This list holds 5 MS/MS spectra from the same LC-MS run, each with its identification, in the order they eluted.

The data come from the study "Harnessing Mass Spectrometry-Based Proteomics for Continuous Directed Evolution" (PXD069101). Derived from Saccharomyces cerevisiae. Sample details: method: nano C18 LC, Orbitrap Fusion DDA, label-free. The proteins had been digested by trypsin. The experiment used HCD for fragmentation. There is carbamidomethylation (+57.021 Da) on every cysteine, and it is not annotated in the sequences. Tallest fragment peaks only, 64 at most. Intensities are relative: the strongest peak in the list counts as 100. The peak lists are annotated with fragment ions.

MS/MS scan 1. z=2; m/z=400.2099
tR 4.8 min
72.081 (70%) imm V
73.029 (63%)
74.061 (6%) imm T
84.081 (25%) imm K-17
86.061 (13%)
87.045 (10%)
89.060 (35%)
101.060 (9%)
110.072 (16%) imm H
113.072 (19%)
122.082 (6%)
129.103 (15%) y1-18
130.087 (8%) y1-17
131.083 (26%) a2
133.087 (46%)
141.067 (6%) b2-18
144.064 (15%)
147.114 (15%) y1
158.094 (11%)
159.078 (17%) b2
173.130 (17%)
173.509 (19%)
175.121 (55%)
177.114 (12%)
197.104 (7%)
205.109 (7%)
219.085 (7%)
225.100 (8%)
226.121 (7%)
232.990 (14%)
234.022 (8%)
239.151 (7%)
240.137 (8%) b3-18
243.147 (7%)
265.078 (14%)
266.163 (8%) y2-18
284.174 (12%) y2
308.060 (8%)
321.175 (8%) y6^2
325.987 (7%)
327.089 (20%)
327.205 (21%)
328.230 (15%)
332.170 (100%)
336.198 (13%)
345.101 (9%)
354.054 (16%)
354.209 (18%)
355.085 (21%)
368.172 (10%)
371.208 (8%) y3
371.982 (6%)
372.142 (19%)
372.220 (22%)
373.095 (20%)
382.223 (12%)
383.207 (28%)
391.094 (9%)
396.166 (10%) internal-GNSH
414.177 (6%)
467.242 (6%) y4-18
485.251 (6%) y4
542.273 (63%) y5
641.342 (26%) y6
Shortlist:
* GTVGNSHK: 0.99

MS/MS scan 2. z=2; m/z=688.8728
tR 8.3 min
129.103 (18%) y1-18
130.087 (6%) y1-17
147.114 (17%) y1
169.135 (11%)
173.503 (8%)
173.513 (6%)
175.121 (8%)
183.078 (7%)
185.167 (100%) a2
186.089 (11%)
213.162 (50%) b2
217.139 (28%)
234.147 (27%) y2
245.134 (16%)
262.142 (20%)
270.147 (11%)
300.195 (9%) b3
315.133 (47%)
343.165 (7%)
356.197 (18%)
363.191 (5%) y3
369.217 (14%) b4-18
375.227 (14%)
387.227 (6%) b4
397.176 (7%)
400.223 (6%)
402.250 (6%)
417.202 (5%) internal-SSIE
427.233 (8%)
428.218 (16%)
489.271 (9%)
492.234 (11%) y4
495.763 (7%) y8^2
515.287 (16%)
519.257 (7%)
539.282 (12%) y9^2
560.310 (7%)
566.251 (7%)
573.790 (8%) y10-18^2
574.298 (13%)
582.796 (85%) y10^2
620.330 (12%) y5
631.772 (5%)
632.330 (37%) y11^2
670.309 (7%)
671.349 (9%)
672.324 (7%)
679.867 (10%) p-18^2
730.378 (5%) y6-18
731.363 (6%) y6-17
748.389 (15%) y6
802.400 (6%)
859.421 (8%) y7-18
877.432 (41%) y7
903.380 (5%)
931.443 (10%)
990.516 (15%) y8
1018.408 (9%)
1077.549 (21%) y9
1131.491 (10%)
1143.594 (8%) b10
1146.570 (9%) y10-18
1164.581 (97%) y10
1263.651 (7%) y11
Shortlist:
* IVSSIEQKEESK: 0.99

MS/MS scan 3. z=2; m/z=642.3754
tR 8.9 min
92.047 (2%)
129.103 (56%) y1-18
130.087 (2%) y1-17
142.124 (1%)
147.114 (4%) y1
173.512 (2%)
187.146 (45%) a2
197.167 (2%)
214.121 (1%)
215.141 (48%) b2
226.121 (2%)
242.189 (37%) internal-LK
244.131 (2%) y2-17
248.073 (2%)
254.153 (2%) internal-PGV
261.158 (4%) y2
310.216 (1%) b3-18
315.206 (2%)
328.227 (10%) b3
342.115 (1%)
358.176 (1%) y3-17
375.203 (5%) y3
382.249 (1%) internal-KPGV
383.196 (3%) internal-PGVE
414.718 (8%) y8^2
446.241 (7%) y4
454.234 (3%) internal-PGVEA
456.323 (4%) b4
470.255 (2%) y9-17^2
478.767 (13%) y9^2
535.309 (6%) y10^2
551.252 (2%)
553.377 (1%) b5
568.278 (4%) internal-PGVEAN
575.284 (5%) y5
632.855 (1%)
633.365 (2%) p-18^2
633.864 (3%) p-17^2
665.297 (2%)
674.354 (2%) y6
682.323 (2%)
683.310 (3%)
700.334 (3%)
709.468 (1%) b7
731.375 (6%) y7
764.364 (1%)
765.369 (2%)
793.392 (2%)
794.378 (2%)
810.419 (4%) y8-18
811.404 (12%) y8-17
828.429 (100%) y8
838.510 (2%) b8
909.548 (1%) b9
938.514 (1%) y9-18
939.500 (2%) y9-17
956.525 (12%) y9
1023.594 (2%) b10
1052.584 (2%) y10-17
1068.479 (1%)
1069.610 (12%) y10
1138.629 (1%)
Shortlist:
* TILKPGVEANNK: 0.99

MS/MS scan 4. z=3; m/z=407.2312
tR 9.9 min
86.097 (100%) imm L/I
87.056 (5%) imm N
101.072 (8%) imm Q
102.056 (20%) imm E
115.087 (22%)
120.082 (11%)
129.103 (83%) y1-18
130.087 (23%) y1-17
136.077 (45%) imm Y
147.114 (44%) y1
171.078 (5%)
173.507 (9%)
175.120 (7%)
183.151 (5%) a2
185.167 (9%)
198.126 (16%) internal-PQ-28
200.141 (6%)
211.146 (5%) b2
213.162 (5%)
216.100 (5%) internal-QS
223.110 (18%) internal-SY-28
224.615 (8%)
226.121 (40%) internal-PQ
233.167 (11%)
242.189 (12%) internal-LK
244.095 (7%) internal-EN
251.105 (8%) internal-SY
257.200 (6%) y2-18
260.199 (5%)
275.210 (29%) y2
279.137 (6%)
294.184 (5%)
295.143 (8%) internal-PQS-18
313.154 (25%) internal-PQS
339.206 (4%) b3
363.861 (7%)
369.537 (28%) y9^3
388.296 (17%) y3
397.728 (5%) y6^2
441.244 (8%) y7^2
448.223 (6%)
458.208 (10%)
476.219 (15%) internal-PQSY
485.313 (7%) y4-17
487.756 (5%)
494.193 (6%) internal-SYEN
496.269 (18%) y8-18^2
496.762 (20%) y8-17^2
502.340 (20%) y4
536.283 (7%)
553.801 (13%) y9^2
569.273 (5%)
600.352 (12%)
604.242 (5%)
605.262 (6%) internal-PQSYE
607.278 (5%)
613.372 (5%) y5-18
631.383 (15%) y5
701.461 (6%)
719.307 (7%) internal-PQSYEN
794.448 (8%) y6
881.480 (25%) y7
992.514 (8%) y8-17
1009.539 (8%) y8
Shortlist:
* IPQSYENLKK: 0.99

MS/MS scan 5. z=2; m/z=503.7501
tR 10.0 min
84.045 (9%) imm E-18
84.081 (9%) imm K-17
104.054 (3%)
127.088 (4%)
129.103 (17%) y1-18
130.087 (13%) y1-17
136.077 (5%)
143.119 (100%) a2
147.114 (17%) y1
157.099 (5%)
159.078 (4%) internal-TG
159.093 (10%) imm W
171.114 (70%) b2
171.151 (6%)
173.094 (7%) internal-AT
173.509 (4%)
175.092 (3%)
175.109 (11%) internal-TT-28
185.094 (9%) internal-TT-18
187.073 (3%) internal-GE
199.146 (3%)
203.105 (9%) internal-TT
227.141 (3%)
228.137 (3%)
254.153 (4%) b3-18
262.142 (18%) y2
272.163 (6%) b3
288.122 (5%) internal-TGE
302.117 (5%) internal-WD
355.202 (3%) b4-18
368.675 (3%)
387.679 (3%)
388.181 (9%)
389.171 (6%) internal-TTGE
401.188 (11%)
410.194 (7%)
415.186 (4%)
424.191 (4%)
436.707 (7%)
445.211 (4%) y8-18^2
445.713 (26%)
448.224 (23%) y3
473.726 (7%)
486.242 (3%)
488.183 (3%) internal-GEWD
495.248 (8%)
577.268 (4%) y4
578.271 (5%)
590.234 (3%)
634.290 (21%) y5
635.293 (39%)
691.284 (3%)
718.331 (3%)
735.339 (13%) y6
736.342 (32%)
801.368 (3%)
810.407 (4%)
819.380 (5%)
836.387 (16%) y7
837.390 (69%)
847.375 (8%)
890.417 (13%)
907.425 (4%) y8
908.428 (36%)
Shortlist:
* VATTGEWDK: 0.99